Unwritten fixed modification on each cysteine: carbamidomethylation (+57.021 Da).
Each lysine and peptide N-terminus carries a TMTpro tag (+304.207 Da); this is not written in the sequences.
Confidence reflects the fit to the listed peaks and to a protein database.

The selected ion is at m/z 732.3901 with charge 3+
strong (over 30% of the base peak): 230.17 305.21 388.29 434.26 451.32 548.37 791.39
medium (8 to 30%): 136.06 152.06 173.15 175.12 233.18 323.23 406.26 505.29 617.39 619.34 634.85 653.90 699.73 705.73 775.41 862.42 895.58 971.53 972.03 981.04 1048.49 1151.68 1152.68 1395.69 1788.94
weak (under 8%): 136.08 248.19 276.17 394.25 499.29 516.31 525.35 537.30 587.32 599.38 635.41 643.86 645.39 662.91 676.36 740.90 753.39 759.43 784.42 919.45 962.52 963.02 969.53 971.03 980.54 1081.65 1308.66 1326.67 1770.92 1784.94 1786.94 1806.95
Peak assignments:
305.21	tag ion
406.26	a1
434.26	b1
451.32	y1
505.29	b2
525.35	y4-H3PO4^2+
548.37	y2
617.39	y3-H3PO4
619.34	b3
653.90	y7-H3PO4^2+
676.36	b4
699.73	precursor-H3PO4^3+
740.90	b9^2+
775.41	b10-H3PO4^2+
791.39	b5
862.42	b6
919.45	b7
1048.49	b8
Best candidate: EANGDAGEKS[Phospho]PK [99%]
Chemical formula: C72[13C]21H155N18[15N]6O33P | Theoretical neutral mass: 2194.1453 Da | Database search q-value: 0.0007 | Protein match: Nucleolar RNA helicase 2 (Ddx21, Q9JIK5) | Protein's organism: Mus musculus

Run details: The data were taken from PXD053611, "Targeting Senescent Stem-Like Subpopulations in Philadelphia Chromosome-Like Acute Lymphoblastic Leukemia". Sample species: Mus musculus. The study looks for mechanisms of therapeutic escape in CRLF2-rearranged Ph-like acute lymphoblastic leukemia patient-derived xenografts treated in vivo with the JAK inhibitor ruxolitinib. Leukemia cells harvested at five treatment timepoints from two xenograft models were combined in one TMT16 phosphoproteomics pool. The pool was fractionated, and each run is one fraction. Conditions of this sample: run type: fraction series; material: leukemia cells from xenograft; health: CRLF2-rearranged Ph-like B-cell acute lymphoblastic leukemia; treatment: ruxolitinib in vivo; extract: TiO2 phosphopeptide enrichment; mixed channels: ruxolitinib 0, 3, 7, 28, 56 days in two xenograft models; fraction: 5. Digestion enzyme: trypsin. Peptides were fragmented with HCD and the spectra were recorded on Q Exactive HF.